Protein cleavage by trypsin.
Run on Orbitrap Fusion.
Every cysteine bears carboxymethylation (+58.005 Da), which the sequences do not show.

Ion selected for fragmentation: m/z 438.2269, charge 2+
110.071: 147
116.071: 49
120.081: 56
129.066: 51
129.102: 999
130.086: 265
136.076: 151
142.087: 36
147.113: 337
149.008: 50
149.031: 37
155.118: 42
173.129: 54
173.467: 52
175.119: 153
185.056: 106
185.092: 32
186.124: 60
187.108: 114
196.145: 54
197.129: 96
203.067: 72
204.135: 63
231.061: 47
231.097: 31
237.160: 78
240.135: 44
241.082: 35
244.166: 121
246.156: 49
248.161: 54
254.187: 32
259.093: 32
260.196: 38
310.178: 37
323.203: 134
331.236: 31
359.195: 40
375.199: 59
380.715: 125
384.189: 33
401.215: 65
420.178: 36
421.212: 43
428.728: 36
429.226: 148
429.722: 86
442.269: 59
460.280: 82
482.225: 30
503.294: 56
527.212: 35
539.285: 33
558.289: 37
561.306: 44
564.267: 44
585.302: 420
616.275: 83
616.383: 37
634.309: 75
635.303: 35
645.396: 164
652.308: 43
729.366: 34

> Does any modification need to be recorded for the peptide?
The answer is no.

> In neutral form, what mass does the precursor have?
Neutral mass = 2 × (m/z − 1.00728) = 874.439 Da.

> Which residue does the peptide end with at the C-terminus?
K, that is, lysine.

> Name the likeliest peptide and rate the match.
DDGKEALK 99%

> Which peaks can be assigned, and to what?
ion	m/z
y1	147.11
y2	260.20
y3	331.24
y4	460.28
y6	645.40
y6++	323.20
y7++	380.72
b2	231.06
y1-H2O	129.10
y1-NH3	130.09
y4-H2O	442.27
b5-H2O	527.21
a2	203.07
precursor-H2O++	429.23

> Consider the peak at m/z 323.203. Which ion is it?
m/z 323.203 = y6++; the last 6 residues (GKEALK), charge 2+.

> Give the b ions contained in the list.
b2.

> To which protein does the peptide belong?
Actin-binding protein WASF2 (WASF2, Q9Y6W5), residues 141 to 148.